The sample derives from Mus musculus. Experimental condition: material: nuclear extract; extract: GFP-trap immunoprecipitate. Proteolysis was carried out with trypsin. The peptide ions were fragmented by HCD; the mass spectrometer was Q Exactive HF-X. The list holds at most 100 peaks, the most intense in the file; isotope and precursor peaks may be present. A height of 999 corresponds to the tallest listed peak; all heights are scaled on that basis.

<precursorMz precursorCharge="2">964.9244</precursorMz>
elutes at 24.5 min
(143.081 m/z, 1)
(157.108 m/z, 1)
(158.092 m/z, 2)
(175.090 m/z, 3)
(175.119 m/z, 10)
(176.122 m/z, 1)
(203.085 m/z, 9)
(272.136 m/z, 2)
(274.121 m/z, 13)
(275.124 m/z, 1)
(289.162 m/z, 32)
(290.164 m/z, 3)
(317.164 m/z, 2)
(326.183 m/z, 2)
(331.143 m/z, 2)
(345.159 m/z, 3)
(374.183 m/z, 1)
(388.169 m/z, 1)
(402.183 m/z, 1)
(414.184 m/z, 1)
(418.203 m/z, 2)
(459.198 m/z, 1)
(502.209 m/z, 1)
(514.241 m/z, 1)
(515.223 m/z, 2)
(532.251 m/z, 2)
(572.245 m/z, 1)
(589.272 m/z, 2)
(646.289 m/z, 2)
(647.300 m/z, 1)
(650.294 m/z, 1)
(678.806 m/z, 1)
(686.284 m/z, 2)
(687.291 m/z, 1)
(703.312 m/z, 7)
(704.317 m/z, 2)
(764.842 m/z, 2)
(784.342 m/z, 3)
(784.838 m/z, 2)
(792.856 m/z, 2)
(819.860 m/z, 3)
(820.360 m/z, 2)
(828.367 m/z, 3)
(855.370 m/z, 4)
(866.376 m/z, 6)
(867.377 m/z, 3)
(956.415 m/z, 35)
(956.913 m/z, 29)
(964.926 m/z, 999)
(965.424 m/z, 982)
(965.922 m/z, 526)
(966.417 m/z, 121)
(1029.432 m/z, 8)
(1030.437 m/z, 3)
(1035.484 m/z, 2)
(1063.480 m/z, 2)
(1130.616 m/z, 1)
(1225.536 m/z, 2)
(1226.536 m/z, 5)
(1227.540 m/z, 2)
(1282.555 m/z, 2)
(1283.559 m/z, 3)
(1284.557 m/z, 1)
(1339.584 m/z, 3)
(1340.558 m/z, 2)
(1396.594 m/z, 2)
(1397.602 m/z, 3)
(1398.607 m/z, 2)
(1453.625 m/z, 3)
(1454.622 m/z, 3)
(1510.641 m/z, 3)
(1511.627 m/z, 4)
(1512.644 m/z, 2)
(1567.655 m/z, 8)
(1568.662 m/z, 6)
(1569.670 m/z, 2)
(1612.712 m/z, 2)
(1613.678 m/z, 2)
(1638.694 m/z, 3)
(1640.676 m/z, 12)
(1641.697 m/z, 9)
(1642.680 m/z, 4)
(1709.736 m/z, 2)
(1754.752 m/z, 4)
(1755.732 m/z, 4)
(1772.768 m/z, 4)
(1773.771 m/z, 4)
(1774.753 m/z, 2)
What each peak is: 175.119 y1 +R, 289.162 y3 +GG, 418.203 y4 +E, 532.251 y5 +N, 589.272 y6 +G, 646.289 y7 +G, 703.312 y8 +G, 866.376 y9 +Y, 1029.432 y10 +Y, 650.294 y13 2+ +GGR, 678.806 y14 2+ +G, 792.856 y18 2+, 828.367 y19 2+ +A, 203.085 b2 +MA, 274.121 b3 +A, 345.159 b4 +A, 402.183 b5 +G, 459.198 b6 +G, 1063.480 b13, 1226.536 b14 +Y, 1283.559 b15 +G, 1397.602 b17 +GG, 1511.627 b18 +N, 1640.676 b19 +E, 1754.752 b21 +GG, 157.108 y1-H2O, 158.092 y1-NH3, 272.136 y3-NH3, 514.241 y5-H2O, 515.223 y5-NH3, 572.245 y6-NH3, 686.284 y8-NH3, 1225.536 y12-NH3, 1282.555 y13-NH3, 1339.584 y14-NH3, 1396.594 y15-NH3, 1453.625 y16-NH3, 1510.641 y17-NH3, 1567.655 y18-NH3, 784.342 y18-NH3 2+, 1638.694 y19-NH3, 819.860 y19-NH3 2+, 1709.736 y20-NH3, 855.370 y20-NH3 2+, 175.090 a2, 317.164 a4, 374.183 a5, 1035.484 a13, 956.415 prec-NH3 2+, 964.926 prec 2+, 143.081 AA internal, 176.122 y1 iso1, 275.124 b3 iso1, 290.164 y3 iso1, 687.291 y8-NH3 iso1, 704.317 y8 iso1, 784.838 y18-NH3 2+ iso1, 820.360 y19-NH3 2+ iso1, 867.377 y9 iso1, 956.913 prec-NH3 2+ iso1, 965.424 prec 2+ iso1, 965.922 prec 2+ iso2, 966.417 prec 2+ iso3, 1030.437 y10 iso1, 1227.540 b14 iso1, 1284.557 b15 iso1, 1398.607 b17 iso1, 1454.622 y16-NH3 iso1, 1568.662 y18-NH3 iso1, 1569.670 y18-NH3 iso2
Match: MAAAGGGGGGGRYYGGGNEGGR
Estimated probability: 0.99
Next best: nothing close
Theoretical neutral mass: 1927.8344 Da | Share of listed intensity explained: 98% | Source protein: Heterogeneous nuclear ribonucleoprotein L (Hnrnpl, Q8R081) | Protein's organism: Mus musculus | Precursor neutral mass: 1927.834 Da | Order not fixed by the main ion series: M1-A2, G10-R12